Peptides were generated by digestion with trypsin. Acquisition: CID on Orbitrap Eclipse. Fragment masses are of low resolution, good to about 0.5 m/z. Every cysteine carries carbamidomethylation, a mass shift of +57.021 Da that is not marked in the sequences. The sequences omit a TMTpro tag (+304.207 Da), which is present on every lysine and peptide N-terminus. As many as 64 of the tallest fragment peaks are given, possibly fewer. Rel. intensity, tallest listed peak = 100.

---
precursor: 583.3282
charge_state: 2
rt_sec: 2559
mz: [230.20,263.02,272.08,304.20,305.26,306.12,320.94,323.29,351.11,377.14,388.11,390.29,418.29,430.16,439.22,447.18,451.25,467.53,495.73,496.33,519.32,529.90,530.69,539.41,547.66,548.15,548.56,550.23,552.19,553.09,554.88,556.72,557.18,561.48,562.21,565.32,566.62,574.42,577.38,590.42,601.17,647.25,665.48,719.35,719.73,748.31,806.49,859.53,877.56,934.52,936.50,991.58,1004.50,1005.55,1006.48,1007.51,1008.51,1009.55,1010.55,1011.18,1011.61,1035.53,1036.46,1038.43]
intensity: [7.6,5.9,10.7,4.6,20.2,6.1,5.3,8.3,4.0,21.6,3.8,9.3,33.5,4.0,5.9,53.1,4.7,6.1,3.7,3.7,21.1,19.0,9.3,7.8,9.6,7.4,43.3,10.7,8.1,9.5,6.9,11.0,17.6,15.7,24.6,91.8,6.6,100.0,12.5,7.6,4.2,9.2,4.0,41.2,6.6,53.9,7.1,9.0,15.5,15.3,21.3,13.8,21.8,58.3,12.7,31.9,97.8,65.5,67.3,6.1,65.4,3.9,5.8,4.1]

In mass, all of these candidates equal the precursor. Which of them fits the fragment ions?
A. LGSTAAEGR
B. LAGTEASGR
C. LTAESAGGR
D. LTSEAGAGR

C; LTAESAGGR.

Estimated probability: 99%
Explained peaks: 574.42 parent-H2O^2, 748.31 y8, 447.18 y5, 719.35 b4, 418.29 b1, 519.32 b2, 877.56 b6, 934.52 b7, 991.58 b8, 272.08 y3-NH3, 390.29 a1, 647.25 y7, 859.53 b6-H2O, 590.42 b3, 806.49 b5, 430.16 y5-NH3